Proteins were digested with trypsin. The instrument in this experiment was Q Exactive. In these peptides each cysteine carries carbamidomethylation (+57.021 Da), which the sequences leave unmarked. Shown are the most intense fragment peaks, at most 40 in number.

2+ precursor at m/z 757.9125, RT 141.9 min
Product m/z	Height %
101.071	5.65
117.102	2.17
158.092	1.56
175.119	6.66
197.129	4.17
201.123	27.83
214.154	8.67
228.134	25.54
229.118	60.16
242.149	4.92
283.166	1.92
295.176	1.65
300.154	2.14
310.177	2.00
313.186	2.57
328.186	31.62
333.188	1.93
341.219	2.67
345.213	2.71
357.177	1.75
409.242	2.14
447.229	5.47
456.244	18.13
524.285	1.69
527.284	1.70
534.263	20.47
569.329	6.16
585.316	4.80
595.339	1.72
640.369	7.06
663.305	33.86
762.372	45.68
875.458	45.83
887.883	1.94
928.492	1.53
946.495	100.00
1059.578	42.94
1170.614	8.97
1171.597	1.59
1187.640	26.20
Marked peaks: y_1 at 175.119, y_3 at 333.188, y_4 at 447.229, y_5 at 534.263, y_6 at 663.305, y_7 at 762.372, y_8 at 875.458, y_9 at 946.495, y_10 at 1059.578, y_11 at 1187.640, b_2 at 229.118, b_3 at 328.186, b_4 at 456.244, b_5 at 569.329, b_6 at 640.369, y_1-NH3 at 158.092, y_9-H2O at 928.492, y_11-NH3 at 1170.614, y_11-H2O 2+ at 585.316, b_3-H2O at 310.177, a_2 at 201.123, int. QI-CO at 214.154, int. VQ at 228.134, int. QI at 242.149, int. QIA at 313.186, int. LVQ at 341.219, imm Q at 101.071
Candidate sequences:
  DLVQIALVESNSAR, probability 99%
Chemical formula: C64H111N19O23; Calculated monoisotopic mass: 1513.8100 Da; Intensity explained: 95%; Cleavages seen: 11 of 13